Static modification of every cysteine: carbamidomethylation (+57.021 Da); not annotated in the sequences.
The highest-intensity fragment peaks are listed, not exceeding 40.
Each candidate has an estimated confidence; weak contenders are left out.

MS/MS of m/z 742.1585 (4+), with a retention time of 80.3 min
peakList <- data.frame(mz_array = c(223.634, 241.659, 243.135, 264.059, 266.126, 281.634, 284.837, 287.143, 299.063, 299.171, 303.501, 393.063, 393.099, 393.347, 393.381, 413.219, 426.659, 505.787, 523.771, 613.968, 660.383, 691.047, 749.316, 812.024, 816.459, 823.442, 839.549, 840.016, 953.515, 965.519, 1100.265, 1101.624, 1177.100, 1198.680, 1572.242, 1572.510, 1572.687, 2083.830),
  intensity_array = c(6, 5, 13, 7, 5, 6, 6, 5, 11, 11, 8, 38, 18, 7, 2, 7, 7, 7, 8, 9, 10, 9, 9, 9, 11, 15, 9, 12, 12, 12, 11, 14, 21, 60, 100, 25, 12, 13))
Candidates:
* GHAAPILYAAWAQVGLFPESELLNLRK isolated at M+1, 90%
Calculated mass: 2963.6021 Da; Share of listed intensity explained: 25%; Precursor neutral mass: 2964.605 Da (M+1 peak); Order not shown by the fragments: G1-A3, A4-L7, W11-F17, E19-K27
Fragment ions:
mz,ion
266.126,b3
299.171,int(AQV)
660.383,b7
691.047,y18 3+
823.442,b8
965.519,b10
1101.624,y9
1198.680,y10

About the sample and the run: The analysed material came from Schistosoma mansoni. Digestion enzyme: trypsin.